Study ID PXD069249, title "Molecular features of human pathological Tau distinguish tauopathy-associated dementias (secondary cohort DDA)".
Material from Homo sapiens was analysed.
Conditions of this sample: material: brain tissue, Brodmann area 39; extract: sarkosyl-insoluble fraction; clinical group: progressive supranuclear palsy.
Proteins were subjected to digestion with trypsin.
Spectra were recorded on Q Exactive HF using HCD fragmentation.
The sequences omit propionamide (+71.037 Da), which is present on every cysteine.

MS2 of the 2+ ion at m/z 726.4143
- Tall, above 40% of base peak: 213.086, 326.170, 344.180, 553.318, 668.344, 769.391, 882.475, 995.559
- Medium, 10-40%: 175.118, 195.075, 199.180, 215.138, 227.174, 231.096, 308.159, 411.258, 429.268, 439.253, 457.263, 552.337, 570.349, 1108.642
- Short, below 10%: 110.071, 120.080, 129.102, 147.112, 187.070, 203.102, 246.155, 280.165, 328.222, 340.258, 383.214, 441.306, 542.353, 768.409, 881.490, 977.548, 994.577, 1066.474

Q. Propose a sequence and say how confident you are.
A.
1. ETLILITN[Deamidated]GLHAR: 99%

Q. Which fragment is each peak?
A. 175.118 = y1; 246.155 = y2; 383.214 = y3; 553.318 = y5; 668.344 = y6; 769.391 = y7; 882.475 = y8; 995.559 = y9; 1108.642 = y10; 231.096 = b2; 344.180 = b3; 457.263 = b4; 570.349 = b5; 977.548 = y9-H2O; 213.086 = b2-H2O; 326.170 = b3-H2O; 439.253 = b4-H2O; 552.337 = b5-H2O; 881.490 = b8-H2O; 203.102 = a2; 429.268 = a4; 542.353 = a5; 199.180 = internal-LI-CO; 215.138 = internal-TL; 227.174 = internal-LI; 328.222 = internal-TLI; 340.258 = internal-LIL; 441.306 = internal-TLIL; 110.071 = immonium H

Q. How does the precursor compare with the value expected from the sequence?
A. With a calculated m/z of 726.4145, the error comes to -0.2 ppm.

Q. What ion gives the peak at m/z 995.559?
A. At m/z 995.559: y9, corresponding to the last 9 residues (LITNGLHAR), charge 1+.

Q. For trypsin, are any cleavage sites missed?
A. Missed sites: 0.